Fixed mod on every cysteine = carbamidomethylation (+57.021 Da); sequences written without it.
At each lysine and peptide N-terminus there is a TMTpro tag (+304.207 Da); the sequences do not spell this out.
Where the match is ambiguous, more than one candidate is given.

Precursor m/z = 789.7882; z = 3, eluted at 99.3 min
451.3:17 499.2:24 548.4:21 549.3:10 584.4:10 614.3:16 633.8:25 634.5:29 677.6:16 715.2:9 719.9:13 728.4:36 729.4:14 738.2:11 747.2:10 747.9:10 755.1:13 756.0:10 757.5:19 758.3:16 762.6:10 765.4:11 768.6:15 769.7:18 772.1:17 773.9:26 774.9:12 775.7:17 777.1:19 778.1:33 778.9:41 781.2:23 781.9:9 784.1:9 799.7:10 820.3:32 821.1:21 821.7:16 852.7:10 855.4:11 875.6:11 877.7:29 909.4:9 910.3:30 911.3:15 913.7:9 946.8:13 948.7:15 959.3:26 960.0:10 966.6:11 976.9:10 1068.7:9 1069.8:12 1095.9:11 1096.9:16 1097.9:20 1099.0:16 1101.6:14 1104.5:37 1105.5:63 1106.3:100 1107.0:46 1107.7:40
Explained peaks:
* 451.3 = y1
* 614.3 = y2
* 728.4 = y3
* 1101.6 = y7
* 966.6 = y12^2
* 584.4 = b5^2
* 633.8 = b6^2
* 820.3 = b10^2
* 877.7 = b11^2
* 959.3 = b12^2
* 784.1 = p-18^3
* 729.4 = y3 13C
Peptide: MKELGVSTNANYK (high)
Modified residues: only the fixed ones
Mass error: -0.9 ppm
Explained intensity: 19%
Cleavages seen: 6 of 12
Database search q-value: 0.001
Taxon: Homo sapiens
Neutral mass: 2366.343 Da
Residues the ladder does not order: K2-G5, S7-A10

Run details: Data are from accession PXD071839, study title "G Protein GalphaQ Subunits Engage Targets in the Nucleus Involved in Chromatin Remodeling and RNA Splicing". Taxon: Homo sapiens. Conditions of this sample: strain: HEK293A; material: cells; extract: streptavidin pulldown of biotinylated proteins; multiplexed conditions: Galphaq(Q209L)-TurboID, Galphaq(wild type)-TurboID, TurboID-CaaX control. Protein cleavage by trypsin. Instrument and fragmentation method: Orbitrap Fusion, CID. Fragment m/z values are accurate only to about 0.5.